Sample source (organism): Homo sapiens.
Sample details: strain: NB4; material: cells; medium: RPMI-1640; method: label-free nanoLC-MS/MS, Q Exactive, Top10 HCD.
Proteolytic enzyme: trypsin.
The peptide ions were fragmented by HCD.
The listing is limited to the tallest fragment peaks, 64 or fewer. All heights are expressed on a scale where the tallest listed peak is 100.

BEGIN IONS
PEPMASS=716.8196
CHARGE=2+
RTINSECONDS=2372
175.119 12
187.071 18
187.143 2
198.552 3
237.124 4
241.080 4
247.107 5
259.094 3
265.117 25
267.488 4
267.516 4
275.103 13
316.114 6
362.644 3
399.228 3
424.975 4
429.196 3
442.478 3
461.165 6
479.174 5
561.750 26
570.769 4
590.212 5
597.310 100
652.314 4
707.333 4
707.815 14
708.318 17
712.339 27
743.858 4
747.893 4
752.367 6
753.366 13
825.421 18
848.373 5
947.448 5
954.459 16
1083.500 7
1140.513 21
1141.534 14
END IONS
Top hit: EYGEQ[Deamidated]IDPSTHR
Estimated probability: 99%
Close rivals: n/a
Theoretical neutral mass: 1431.6266 Da
Backbone bonds with an ion: 7 of 11
Organism: Homo sapiens
Precursor neutral mass: 1431.625 Da
Marked peaks: y1 at 175.119 | GE internal at 187.071 | EQ[Deamidated]-18 internal at 241.080 | EQ[Deamidated] internal at 259.094 | a2 at 265.117 | b2-18 at 275.103 | GEQ[Deamidated] internal at 316.114 | GEQ[Deamidated]I internal at 429.196 | b4-18 at 461.165 | b4 at 479.174 | y10^2 at 570.769 | b5-18 at 590.212 | y5 at 597.310 | parent-18^2 at 707.815 | parent-17^2 at 708.318 | y6 at 712.339 | y7 at 825.421 | y8 at 954.459 | y9 at 1083.500 | y10 at 1140.513